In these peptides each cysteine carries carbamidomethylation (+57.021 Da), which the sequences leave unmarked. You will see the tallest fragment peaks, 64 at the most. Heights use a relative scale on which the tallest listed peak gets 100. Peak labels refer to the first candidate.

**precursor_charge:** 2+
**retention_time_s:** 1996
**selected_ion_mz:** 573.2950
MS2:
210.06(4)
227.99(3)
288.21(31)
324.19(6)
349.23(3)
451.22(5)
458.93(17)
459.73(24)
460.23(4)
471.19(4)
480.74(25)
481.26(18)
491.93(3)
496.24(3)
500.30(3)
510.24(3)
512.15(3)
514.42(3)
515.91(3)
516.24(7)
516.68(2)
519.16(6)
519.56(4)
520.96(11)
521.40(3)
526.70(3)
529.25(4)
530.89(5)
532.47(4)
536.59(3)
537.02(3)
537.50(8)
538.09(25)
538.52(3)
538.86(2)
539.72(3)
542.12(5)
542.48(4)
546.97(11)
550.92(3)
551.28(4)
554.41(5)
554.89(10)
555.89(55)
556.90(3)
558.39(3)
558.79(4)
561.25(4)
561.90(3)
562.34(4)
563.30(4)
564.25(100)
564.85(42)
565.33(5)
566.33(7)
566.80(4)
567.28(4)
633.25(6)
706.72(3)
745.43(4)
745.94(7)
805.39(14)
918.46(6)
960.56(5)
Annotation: y3 (349.23) | y5 (519.16) | y6 (633.25) | y8 (805.39) | y9 (918.46) | y9++ (459.73) | b2 (227.99) | b2-H2O (210.06) | b3-NH3 (324.19) | b5-NH3 (496.24) | prec-H2O++ (564.25)
Proposed peptide: QVIGDNGLDSK
Confidence: good, 95%
Molecular formula: C47H80N14O19; Monoisotopic mass: 1144.5724 Da; Mass error: +2.6 ppm; Share of listed intensity explained: 30%; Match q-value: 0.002; Residues the ladder does not order: Q1-V2, G4-D5, G7-L8, D9-K11

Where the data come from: The biological material was derived from Arabidopsis thaliana. Recorded for this sample: strain: Col-0; material: seedlings; time: 12 days growth; extract: Strep-Tactin affinity purification of TST-AGO1 complexes. Enzymatic digestion was performed using trypsin. Measured on Orbitrap Fusion (CID). Expect fragment mass errors of up to 0.5 m/z.